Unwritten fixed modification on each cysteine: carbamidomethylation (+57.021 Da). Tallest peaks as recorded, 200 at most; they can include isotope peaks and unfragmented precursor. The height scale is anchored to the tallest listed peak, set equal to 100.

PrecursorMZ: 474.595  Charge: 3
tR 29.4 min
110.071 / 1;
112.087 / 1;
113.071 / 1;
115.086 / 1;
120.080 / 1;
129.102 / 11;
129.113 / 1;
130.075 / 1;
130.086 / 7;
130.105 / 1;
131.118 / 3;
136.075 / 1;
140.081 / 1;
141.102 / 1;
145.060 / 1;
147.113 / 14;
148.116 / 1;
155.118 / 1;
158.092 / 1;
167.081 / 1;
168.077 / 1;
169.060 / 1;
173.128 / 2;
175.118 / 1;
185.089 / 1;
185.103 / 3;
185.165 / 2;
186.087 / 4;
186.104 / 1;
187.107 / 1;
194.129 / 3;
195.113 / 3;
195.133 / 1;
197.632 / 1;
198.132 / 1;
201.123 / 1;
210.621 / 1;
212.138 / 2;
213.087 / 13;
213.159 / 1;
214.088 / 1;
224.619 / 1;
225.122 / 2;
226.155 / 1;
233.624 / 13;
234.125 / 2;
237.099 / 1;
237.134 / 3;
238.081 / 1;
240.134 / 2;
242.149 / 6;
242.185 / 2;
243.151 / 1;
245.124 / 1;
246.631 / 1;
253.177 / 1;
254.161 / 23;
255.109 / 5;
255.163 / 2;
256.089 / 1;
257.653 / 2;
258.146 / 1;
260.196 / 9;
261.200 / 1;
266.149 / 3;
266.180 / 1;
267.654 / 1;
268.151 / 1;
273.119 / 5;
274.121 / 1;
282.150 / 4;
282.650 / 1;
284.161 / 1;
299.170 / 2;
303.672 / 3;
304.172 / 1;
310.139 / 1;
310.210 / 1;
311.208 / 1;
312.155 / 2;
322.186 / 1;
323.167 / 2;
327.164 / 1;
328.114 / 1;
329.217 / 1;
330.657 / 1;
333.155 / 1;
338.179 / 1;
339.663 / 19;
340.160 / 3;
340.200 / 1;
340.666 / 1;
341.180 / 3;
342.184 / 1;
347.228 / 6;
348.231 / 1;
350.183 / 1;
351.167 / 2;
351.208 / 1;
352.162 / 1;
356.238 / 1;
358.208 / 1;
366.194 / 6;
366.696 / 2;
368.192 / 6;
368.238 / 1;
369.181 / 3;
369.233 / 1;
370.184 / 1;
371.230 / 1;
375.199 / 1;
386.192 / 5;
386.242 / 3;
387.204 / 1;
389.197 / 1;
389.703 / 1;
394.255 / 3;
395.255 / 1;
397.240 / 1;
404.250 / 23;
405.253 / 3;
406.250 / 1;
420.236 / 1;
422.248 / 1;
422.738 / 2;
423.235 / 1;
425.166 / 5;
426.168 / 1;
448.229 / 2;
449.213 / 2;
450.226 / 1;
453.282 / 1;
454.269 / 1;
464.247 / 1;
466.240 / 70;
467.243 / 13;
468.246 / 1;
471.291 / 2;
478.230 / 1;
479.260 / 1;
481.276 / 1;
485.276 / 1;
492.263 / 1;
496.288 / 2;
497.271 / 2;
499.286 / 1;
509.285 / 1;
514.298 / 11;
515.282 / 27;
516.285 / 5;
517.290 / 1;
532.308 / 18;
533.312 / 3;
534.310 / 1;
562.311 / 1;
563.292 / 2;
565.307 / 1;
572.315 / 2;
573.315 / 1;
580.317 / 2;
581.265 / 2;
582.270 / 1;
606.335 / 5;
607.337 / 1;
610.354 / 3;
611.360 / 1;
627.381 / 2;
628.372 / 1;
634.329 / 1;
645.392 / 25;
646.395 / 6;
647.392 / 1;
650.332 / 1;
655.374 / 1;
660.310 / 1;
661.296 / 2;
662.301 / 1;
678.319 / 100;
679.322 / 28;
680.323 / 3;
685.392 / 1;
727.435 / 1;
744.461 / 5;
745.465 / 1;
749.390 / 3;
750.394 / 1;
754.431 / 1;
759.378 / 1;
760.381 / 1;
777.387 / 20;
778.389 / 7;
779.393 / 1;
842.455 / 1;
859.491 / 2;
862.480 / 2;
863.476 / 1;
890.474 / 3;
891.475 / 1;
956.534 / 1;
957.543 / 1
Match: PRPDPDVLQGSLK, 99%
Elemental formula: C62H104N18O20; Monoisotopic mass: 1420.7674 Da; Intensity explained: 81%; Bond coverage: 10 of 12
Ion assignments:
m/z 112.087: imm(R-17)
m/z 129.102: y(1)-18
m/z 129.113: imm(R)
m/z 130.086: y(1)-17
m/z 145.060: int(GS)
m/z 147.113: y(1)
m/z 148.116: y(1) isotope
m/z 158.092: int(QG-28)
m/z 173.128: int(SL-28)
m/z 185.165: int(VL-28)
m/z 186.087: int(QG)
m/z 201.123: int(SL)
m/z 213.087: int(PD)
m/z 213.159: int(VL)
m/z 214.088: int(PD) isotope
m/z 224.619: b(4)-18^2+
m/z 233.624: b(4)^2+
m/z 234.125: b(4)^2+ isotope
m/z 237.134: b(2)-17
m/z 242.149: int(LQ)
m/z 242.185: y(2)-18
m/z 243.151: int(LQ) isotope
m/z 254.161: b(2)
m/z 255.109: int(QGS-18)
m/z 255.163: b(2) isotope
m/z 257.653: y(5)-18^2+
m/z 258.146: y(5)-17^2+
m/z 260.196: y(2)
m/z 261.200: y(2) isotope
m/z 273.119: int(QGS)
m/z 274.121: int(QGS) isotope
m/z 282.150: b(5)^2+
m/z 282.650: b(5)^2+ isotope
m/z 299.170: int(LQG)
m/z 310.139: int(PDP)
m/z 312.155: int(PDV)
m/z 328.114: int(DPD)
m/z 329.217: y(3)-18
m/z 330.657: b(6)-18^2+
m/z 339.663: b(6)^2+
m/z 347.228: y(3)
m/z 348.231: y(3) isotope
m/z 386.242: y(4)-18
m/z 389.197: b(7)^2+
m/z 404.250: y(4)
m/z 405.253: y(4) isotope
m/z 425.166: int(PDPD)
m/z 426.168: int(PDPD) isotope
m/z 448.229: b(4)-18
m/z 449.213: b(4)-17
m/z 466.240: b(4)
m/z 467.243: b(4) isotope
m/z 468.246: b(4) 2nd isotope
m/z 514.298: y(5)-18
m/z 515.282: y(5)-17
m/z 516.285: y(5)-17 isotope
m/z 517.290: y(5)-17 2nd isotope
m/z 532.308: y(5)
m/z 533.312: y(5) isotope
m/z 563.292: b(5)
m/z 627.381: y(6)-18
m/z 628.372: y(6)-17
m/z 645.392: y(6)
m/z 646.395: y(6) isotope
m/z 647.392: y(6) 2nd isotope
m/z 660.310: b(6)-18
m/z 661.296: b(6)-17
m/z 662.301: b(6)-17 isotope
m/z 678.319: b(6)
m/z 679.322: b(6) isotope
m/z 680.323: b(6) 2nd isotope
m/z 727.435: y(7)-17
m/z 744.461: y(7)
m/z 745.465: y(7) isotope
m/z 749.390: a(7)
m/z 750.394: a(7) isotope
m/z 759.378: b(7)-18
m/z 760.381: b(7)-18 isotope
m/z 777.387: b(7)
m/z 778.389: b(7) isotope
m/z 779.393: b(7) 2nd isotope
m/z 842.455: y(8)-17
m/z 859.491: y(8)
m/z 862.480: a(8)
m/z 863.476: a(8) isotope
m/z 890.474: b(8)
m/z 891.475: b(8) isotope
m/z 956.534: y(9)
m/z 957.543: y(9) isotope

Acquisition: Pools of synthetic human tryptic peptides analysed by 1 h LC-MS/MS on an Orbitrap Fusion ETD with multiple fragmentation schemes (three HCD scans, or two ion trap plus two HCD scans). Sample conditions: run type: standard. The fragmentation method was HCD. The sample consists of synthetic peptides.